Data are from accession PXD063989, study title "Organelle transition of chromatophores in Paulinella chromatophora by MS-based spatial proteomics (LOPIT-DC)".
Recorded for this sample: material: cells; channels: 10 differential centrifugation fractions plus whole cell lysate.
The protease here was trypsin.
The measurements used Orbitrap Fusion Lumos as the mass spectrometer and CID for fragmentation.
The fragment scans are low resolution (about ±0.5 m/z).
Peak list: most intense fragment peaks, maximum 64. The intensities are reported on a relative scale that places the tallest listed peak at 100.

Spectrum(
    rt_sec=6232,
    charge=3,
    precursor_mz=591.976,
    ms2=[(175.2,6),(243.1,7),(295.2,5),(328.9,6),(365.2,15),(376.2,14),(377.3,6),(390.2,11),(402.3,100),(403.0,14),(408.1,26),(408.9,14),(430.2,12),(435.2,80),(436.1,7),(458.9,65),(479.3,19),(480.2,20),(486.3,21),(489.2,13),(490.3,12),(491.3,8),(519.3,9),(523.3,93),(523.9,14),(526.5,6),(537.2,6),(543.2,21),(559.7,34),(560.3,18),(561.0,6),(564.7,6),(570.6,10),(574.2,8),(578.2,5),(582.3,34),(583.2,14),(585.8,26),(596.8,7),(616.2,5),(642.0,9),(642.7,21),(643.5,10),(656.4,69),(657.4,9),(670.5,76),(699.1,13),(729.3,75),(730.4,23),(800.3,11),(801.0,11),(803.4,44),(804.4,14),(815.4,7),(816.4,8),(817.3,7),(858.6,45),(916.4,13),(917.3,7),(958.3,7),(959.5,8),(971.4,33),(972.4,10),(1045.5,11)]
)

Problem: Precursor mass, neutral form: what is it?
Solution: The m/z less the proton mass (1.00728), all multiplied by 3, is 1772.906 Da.

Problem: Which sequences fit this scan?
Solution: [+229.1629]-EALIM[+15.9949]LEFM[+15.9949]PYR
Certainty: near certain, 99%
Next best: none

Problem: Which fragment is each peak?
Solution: y1+ (175.2); y5++ (365.2); a2+ (402.3); b2+ (430.2); y3+ (435.2); y3+ M+1 (436.1); b6++ (458.9); y7++ (486.3); b7++ (523.3); b3+ (543.2); y8++ (559.7); y4+ (582.3); y4+ M+1 (583.2); b8++ (596.8); y9++ (616.2); b4+ (656.4); b4+ M+1 (657.4); b9++ (670.5); y5+ (729.3); y5+ M+1 (730.4); b11++ (800.3); b5+ (803.4); b5+ M+1 (804.4); b6+ (916.4); b6+ M+1 (917.3); y7+ (971.4); y7+ M+1 (972.4); b7+ (1045.5)

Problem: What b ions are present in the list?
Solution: b2, b3, b4, b5, b6, b7, b8, b9 and b11.

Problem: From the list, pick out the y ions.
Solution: y1, y3, y4, y5, y7, y8 and y9.